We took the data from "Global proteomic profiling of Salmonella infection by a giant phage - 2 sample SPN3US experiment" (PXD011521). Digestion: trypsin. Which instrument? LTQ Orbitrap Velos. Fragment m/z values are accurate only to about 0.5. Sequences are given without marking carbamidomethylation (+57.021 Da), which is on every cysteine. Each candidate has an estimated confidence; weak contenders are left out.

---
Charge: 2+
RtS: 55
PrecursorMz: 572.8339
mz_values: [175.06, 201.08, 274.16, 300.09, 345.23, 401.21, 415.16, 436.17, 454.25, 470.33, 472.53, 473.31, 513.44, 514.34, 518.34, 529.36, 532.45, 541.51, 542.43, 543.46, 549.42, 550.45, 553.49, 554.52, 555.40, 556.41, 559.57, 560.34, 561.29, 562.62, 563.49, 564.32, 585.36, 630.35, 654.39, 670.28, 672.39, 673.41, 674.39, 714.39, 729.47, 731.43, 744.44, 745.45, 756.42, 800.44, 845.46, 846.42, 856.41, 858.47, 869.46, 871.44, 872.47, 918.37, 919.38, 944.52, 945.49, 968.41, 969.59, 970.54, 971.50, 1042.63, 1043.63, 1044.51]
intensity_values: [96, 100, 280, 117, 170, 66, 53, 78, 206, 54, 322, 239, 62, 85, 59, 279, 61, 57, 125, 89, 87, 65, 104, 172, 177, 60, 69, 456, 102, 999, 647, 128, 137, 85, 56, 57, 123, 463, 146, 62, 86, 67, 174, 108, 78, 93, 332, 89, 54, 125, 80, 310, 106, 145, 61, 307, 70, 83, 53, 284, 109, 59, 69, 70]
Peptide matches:
1) TVVTALSQAVR	low, 50%
2) TVVTAISQAVR	low, 50%
What each peak is (best match): 673.41 is y6, 560.34 is y5, 845.46 is y8, 871.44 is b9, 944.52 is y9, 970.54 is b10, 274.16 is y2, 473.31 is y4, 454.25 is b5-H2O, 744.44 is y7, 345.23 is y3, 674.39 is y6 isotope, 585.36 is b6, 672.39 is b7, 300.09 is b3, 971.50 is b10 isotope, 745.45 is y7 isotope, 872.47 is b9 isotope, 561.29 is y5 isotope, 201.08 is b2, 175.06 is y1, 800.44 is b8, 846.42 is y8 isotope, 945.49 is y9 isotope, 1043.63 is y10, 401.21 is b4, 654.39 is b7-H2O